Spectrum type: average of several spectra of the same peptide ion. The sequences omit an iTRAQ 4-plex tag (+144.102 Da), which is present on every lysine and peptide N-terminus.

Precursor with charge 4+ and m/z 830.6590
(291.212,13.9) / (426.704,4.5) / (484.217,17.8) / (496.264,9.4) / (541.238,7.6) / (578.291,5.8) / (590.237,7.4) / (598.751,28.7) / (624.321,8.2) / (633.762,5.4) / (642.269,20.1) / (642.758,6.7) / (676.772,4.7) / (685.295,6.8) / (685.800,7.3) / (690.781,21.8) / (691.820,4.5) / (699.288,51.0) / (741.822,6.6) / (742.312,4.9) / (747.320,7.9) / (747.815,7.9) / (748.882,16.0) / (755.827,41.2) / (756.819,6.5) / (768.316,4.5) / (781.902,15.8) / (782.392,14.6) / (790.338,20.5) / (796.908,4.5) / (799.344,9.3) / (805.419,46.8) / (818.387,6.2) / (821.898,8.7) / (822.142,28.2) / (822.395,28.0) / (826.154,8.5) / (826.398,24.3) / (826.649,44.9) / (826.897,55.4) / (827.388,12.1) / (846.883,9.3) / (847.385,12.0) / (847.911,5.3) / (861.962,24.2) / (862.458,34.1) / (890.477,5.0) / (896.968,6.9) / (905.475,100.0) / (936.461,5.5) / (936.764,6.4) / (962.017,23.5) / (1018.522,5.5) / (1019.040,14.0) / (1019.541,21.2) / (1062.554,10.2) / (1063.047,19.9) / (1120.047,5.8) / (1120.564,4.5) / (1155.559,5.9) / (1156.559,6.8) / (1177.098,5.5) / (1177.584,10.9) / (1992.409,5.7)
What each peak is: 291.212: y1, 1018.522: y7, 578.291: y8²⁺, 748.882: y11²⁺, 805.419: y12²⁺, 861.962: y13²⁺, 905.475: y14²⁺, 962.017: y15²⁺, 1019.040: y16²⁺, 1062.554: y17²⁺, 1177.098: y19²⁺, 496.264: b3, 624.321: b4, 426.704: b6²⁺, 484.217: b7²⁺, 541.238: b8²⁺, 598.751: b9²⁺, 642.269: b10²⁺, 699.288: b11²⁺, 755.827: b12²⁺, 799.344: b13²⁺, 796.908: y12-NH3²⁺, 896.968: y14-NH3²⁺, 590.237: b9-NH3²⁺, 633.762: b10-NH3²⁺, 690.781: b11-NH3²⁺, 747.320: b12-NH3²⁺, 790.338: b13-H2O²⁺, 846.883: b14-H2O²⁺, 847.385: b14-NH3²⁺, 826.154: prec-H2O⁴⁺, 826.398: prec-NH3⁴⁺, 747.815: b12-NH3²⁺+i, 826.649: prec-NH3⁴⁺+i, 826.897: prec-NH3⁴⁺+2i, 862.458: y13²⁺+i, 1019.541: y16²⁺+i, 1063.047: y17²⁺+i, 1177.584: y19²⁺+i
Top candidate: DHVQNNDNDSNLSILNNIHQNEEQVK (confident)
Molecular formula: C131[13C]6H219N43[15N]2O51; Calculated monoisotopic mass: 3318.6069 Da; Share of listed intensity explained: 78%; Backbone bonds with an ion: 15 of 25; Residues the ladder does not order: D1-V3, N16-I18, Q20-V25

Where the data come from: organism=Plasmodium falciparum. Fragmentation type: HCD.